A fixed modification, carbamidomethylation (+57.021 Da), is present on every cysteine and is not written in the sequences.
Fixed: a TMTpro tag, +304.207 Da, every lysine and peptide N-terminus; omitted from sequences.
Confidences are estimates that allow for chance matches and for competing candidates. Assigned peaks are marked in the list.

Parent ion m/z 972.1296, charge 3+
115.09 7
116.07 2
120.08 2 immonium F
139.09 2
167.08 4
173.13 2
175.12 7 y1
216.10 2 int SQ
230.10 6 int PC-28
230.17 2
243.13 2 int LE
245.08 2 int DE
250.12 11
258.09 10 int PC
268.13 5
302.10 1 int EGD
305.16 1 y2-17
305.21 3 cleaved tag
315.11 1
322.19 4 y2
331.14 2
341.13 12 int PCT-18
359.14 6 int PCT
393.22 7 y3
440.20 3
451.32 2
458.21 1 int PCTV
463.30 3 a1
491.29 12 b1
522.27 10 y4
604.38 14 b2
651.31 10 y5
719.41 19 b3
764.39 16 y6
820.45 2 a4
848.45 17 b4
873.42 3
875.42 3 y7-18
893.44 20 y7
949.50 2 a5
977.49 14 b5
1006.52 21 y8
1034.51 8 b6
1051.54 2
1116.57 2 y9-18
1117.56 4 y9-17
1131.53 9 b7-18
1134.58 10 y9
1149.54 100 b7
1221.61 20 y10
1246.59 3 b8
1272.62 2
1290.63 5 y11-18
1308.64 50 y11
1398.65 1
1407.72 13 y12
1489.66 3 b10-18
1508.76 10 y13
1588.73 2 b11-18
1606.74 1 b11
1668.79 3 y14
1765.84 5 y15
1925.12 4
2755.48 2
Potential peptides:
#1 WIDEEGDPCTVSSQLELEEAFR (confidence 99%)
Modified residues: only the fixed ones
Theoretical neutral mass: 2913.3663 Da
Share of listed intensity explained: 90%
Source protein: Protein kinase C iota type (Prkci, F1M7Y5)
Position in protein: 70-91
Measured neutral mass: 2913.367 Da
Order not shown by the fragments: none

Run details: Biological source: Rattus norvegicus. The sample was digested using trypsin. The instrument was Q Exactive HF.